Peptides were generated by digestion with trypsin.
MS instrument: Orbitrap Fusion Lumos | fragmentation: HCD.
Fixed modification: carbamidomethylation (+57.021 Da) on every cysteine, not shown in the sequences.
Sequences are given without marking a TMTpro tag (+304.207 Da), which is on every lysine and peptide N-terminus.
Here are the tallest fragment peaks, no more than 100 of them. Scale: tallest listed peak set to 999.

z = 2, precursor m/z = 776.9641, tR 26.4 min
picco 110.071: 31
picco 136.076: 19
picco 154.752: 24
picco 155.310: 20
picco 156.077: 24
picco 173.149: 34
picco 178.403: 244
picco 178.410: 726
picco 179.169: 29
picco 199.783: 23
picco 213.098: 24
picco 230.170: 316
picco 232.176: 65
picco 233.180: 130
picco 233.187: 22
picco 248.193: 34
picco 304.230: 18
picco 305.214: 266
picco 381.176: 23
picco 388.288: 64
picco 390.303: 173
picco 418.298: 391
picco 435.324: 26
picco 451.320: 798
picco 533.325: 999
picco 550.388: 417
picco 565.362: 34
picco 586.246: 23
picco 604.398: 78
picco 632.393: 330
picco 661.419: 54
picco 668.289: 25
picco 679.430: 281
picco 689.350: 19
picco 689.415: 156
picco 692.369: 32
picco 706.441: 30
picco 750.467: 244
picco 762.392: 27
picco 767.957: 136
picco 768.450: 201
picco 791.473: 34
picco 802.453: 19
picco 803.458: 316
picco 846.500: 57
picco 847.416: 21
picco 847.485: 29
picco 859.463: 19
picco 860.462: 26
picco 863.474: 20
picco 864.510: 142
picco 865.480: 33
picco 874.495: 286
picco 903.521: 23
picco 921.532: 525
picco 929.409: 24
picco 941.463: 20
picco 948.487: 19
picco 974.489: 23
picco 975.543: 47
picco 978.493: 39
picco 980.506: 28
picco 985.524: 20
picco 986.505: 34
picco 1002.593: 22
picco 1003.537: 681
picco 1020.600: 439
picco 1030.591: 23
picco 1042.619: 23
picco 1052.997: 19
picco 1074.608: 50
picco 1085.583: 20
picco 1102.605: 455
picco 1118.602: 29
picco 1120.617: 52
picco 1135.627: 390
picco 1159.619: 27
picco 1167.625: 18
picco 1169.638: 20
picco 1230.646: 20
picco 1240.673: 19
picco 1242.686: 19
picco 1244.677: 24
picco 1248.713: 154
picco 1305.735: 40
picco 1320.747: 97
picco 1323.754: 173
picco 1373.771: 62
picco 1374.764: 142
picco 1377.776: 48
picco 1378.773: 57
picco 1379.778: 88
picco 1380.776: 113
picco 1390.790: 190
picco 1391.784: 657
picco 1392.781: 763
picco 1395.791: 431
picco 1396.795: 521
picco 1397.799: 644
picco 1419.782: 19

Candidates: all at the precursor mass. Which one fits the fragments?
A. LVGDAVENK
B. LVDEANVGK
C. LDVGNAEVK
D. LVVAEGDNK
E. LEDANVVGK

Candidate C. The matched b and y ions number 7 for A, 6 for B, 16 for C, 5 for D and 4 for E.

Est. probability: 99%
Explained peaks:
mz,ion
451.32,y1+
550.39,y2+
679.43,y3+
750.47,y4+
864.51,y5+
921.53,y6+
1020.60,y7+
1135.63,y8+
418.30,b1+
533.33,b2+
632.39,b3+
689.42,b4+
803.46,b5+
874.50,b6+
1003.54,b7+
1102.61,b8+
661.42,y3-H2O+
846.50,y5-H2O+
847.49,y5-NH3+
903.52,y6-H2O+
1002.59,y7-H2O+
1118.60,y8-NH3+
985.52,b7-H2O+
986.51,b7-NH3+
1085.58,b8-NH3+
390.30,a1+
604.40,a3+
975.54,a7+
1074.61,a8+
767.96,prec-H2O++
768.45,prec-NH3++
305.21,intact tag